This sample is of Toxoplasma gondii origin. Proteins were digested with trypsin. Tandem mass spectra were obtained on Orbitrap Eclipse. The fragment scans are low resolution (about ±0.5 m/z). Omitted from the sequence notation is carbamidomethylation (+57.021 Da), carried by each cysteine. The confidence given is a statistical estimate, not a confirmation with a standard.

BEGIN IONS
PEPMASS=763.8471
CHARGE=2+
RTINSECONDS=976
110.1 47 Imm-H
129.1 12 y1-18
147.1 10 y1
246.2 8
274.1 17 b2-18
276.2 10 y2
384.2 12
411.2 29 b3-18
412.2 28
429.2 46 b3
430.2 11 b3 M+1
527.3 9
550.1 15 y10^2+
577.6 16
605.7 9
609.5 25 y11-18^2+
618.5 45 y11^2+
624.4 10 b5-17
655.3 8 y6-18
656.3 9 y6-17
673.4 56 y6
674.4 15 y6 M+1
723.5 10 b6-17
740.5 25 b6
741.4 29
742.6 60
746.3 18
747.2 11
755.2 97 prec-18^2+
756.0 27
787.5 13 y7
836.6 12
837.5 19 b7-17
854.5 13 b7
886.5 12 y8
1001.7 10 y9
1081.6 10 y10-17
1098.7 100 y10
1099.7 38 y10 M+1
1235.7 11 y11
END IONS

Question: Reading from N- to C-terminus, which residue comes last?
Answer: Lysine, symbol K.

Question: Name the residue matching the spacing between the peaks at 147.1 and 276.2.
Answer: Observed difference: 129.1. Matching residue: glutamate (E). Residue mass: 129.0.

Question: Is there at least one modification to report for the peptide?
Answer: No, there is none to report.

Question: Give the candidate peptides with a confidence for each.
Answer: QYHPDVNPGNEEK
How sure: 99%

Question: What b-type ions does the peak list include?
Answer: b3, b6 and b7.

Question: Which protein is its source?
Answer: Thioredoxin domain-containing protein (TGME49_204480, S8F2N8), residues 150 to 162.

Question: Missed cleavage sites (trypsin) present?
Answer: No missed sites.

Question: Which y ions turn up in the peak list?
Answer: y1, y2, y6, y7, y8, y9, y10 and y11.